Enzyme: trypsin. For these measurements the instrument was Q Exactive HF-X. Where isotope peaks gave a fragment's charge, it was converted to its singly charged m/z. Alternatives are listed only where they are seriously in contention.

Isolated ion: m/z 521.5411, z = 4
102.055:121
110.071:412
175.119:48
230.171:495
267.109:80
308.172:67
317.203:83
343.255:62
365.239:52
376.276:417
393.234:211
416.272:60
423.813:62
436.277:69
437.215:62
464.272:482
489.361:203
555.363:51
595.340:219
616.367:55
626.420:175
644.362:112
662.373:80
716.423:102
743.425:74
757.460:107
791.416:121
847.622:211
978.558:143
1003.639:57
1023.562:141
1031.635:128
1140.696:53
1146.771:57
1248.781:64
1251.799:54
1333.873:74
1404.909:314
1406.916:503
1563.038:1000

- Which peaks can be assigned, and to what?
  376.28: y1 +K[TMT6plex], 489.36: y2 +I, 626.42: y3 +H, 757.46: y4 +M, 1023.56: y6 +HE, 393.23: b1 +[TMT6plex]-Y, 464.27: b2 +A, 662.37: b4 +PT, 791.42: b5 +E, 644.36: b4-H2O, 365.24: a1, 436.28: a2, 308.17: int. GLH, 437.22: int. GLHE, 102.06: imm. E, 110.07: imm. H, 230.17: intact tag

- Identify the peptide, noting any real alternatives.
  * [TMT6plex]-YAPTEVGLHEMHIK[TMT6plex] (0.99)

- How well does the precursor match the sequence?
  That is an error of +0.7 ppm, since the calculated m/z is 521.5407.

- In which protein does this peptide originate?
  Filamin-B (FLNB, O75369), residues 1788 to 1801.

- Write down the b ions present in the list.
  b1, b2, b4 and b5.